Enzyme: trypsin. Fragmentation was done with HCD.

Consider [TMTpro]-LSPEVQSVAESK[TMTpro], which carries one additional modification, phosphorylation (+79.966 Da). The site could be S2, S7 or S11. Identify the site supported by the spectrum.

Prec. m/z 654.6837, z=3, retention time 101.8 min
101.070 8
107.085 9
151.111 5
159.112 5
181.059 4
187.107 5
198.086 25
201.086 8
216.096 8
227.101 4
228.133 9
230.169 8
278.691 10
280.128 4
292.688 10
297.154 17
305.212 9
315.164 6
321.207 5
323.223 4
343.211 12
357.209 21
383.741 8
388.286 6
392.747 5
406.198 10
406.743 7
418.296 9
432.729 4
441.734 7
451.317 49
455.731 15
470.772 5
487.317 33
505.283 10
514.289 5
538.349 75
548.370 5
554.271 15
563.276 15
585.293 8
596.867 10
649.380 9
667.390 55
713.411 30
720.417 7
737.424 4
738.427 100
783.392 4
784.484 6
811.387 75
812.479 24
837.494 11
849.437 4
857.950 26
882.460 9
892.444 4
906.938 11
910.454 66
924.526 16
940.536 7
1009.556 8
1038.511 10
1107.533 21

The modified site is S2, giving [TMTpro]-LS[Phospho]PEVQSVAESK[TMTpro]. With the modification on S2 there is a fit to b4 at 811.387, b5 at 910.454 and y6 at 924.526; with it on S7 there is not. Compatible with y2 at 538.349, y4 at 738.427 and b4 at 811.387: S2. Not compatible: S11.

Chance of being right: 0.99
Peaks accounted for: y1 at 451.317, y2 at 538.349, y3 at 667.390, y4 at 738.427, y5 at 837.494, y6 at 924.526, b1 at 418.296, b2 at 585.293, b4 at 811.387, b5 at 910.454, b6 at 1038.511, y3-H2O at 649.380, y4-H2O at 720.417, b2-H3PO4 at 487.317, b4-H3PO4 at 713.411, b5-H3PO4 at 812.479, b5-H2O at 892.444, b6-H3PO4 at 940.536, b7-H2O at 1107.533, a4 at 783.392, a5 at 882.460, internal SV-CO at 159.112, internal SV at 187.107, internal QS-H2O at 198.086, internal AE at 201.086, internal QS at 216.096, internal PE at 227.101, internal VQ at 228.133, internal VQS-H2O at 297.154, internal VQS at 315.164, Imm-Q at 101.070, cleaved tag at 305.212